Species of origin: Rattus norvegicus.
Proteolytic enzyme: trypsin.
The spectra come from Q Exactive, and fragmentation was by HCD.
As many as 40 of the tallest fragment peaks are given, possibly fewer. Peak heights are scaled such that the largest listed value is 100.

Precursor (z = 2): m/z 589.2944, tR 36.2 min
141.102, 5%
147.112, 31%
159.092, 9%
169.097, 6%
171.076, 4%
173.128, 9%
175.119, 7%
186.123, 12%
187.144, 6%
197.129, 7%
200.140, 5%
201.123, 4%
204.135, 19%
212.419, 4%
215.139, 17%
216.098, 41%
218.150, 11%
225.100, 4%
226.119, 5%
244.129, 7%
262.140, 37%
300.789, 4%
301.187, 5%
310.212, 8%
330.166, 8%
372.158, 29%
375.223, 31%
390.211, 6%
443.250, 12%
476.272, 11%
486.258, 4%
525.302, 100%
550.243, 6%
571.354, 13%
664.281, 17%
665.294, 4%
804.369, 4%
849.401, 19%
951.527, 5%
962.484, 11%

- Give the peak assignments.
  147.112 -> y1, 204.135 -> y2, 390.211 -> y3, 550.243 -> y4, 664.281 -> y5, 849.401 -> y6, 962.484 -> y7, 216.098 -> b2, 186.123 -> y2-H2O, 301.187 -> a3, 159.092 -> imm. W

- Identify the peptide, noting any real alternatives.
  TNIK[Carbamidomethyl]NC[Carbamidomethyl]WGK 90%

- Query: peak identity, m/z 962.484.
  m/z 962.484 = y7; the last 7 residues (IKNCWGK), charge 1+.

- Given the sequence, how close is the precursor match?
  Error in ppm: +2.8 (calculated m/z 589.2928).